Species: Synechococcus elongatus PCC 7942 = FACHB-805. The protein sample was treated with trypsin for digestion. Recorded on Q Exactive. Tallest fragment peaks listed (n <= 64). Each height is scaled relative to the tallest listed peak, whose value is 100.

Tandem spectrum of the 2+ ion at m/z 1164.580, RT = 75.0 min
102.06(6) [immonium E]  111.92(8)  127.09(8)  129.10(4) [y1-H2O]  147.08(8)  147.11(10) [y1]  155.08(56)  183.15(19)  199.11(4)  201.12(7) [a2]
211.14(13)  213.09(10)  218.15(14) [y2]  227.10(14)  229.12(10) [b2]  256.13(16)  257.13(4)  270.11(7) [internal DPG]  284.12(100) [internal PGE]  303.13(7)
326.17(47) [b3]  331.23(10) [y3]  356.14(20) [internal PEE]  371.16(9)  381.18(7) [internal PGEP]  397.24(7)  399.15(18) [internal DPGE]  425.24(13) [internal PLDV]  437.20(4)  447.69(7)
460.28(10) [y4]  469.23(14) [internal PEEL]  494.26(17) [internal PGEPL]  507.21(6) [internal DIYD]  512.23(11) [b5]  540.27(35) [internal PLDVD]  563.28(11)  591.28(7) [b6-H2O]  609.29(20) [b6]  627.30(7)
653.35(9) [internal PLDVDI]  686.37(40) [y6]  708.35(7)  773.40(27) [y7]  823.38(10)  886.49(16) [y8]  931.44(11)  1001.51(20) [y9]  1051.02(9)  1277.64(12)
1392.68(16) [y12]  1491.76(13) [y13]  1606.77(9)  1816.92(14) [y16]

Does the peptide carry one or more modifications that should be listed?
No modification to report.

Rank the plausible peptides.
IDPGEPLDVDIYDLSPEELAK
Confidence in the match: 99%
Alternative assignments: none found

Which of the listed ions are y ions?
y1, y2, y3, y4, y6, y7, y8, y9, y12, y13 and y16.